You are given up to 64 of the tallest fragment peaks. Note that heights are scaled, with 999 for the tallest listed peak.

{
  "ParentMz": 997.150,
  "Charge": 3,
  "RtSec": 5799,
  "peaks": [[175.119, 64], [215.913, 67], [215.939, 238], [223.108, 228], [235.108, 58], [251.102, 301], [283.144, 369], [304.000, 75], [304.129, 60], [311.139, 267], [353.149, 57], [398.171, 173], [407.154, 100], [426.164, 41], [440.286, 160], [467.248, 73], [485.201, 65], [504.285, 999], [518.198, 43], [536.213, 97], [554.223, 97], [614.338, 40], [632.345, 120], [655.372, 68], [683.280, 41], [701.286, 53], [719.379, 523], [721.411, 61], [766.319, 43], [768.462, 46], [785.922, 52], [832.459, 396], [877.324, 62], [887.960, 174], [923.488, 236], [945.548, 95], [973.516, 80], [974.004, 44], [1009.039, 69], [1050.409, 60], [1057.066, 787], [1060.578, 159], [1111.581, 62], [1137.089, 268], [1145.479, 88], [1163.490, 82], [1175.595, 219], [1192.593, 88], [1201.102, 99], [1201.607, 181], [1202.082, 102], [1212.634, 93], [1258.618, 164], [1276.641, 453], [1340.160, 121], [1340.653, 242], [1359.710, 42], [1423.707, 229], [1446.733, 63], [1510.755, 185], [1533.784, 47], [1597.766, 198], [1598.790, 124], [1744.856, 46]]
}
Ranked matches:
1. YFYDQC(cam)PAVAGFGPIEQLPDYNRIR	0.90
Mods: carbamidomethylation on C6
Monoisotopic mass: 2988.4229 Da
Share of listed intensity explained: 35%
Bond coverage: 11 of 24
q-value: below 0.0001
From protein: Cytochrome b-c1 complex subunit 1, mitochondrial (UQCRC1, P31800)
Neutral mass: 2988.428 Da
Residues whose order the peaks leave open: Y1-F2, P7-V9, G11-F12, G13-L18, P19-D20, Y21-I24
Assigned peaks:
175.119: y1
721.411: y5
467.248: y7(2+)
785.922: y13(2+)
887.960: y15(2+)
923.488: y16(2+)
1057.066: y19(2+)
1137.089: y20(2+)
1201.102: y21(2+)
1258.618: y22(2+)
1340.160: y23(2+)
311.139: b2
877.324: b6
1192.593: y21-NH3(2+)
283.144: a2
407.154: int. YDQ
426.164: int. FYD
554.223: int. FYDQ
1201.607: y21(2+) M+1
1340.653: y23(2+) M+1
Likely co-fragmented peptide: SYFSSFTDDIISQPM(ox)LK/2 at m/z 997.98, with b2 251.102, b3 398.171, b4 485.201, y4 504.285, y5 632.345, y6 719.379, y7 832.459, y8 945.548, b9 1050.409, y9 1060.578, b10 1163.490, y10 1175.595, y11 1276.641, y12 1423.707, y13 1510.755, y15 1744.856

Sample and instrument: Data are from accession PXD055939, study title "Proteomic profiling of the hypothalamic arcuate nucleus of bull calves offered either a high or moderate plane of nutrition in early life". The sample is from Bos taurus. Sample details: material: hypothalamic arcuate nucleus. Digestion of the proteins employed trypsin. The measurements used Q Exactive HF as the mass spectrometer and HCD for fragmentation.